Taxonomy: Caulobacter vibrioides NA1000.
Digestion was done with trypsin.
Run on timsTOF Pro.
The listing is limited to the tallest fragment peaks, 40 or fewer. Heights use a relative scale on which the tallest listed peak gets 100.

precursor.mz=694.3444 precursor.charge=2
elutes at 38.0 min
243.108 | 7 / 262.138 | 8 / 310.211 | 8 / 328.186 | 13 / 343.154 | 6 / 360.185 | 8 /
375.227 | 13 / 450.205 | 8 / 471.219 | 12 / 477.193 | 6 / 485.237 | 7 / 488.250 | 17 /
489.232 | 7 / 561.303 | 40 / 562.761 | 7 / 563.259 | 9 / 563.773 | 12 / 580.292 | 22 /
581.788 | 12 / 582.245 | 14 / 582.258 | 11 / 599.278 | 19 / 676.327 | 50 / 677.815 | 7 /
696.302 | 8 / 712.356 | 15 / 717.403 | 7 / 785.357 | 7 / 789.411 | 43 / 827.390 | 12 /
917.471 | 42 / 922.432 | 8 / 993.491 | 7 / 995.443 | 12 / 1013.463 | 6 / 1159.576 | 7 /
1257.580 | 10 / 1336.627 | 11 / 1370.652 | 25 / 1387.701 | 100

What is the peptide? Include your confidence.
LDNQQLDWLDK (confidence 0.99)

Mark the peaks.
243.108 internal NQ; 262.138 y2; 375.227 y3; 471.219 b4; 485.237 internal QQLD; 561.303 y4; 580.292 y9^2; 582.258 b5-17; 599.278 b5; 676.327 y5; 712.356 b6; 789.411 y6; 827.390 b7; 917.471 y7; 995.443 b8-18; 1013.463 b8; 1159.576 y9; 1257.580 y10-17

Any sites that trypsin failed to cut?
No missed cleavages.

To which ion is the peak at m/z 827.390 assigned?
Identity of m/z 827.390: b7 - the first 7 residues (LDNQQLD), charge 1+.

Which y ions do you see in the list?
y2, y3, y4, y5, y6, y7 and y9.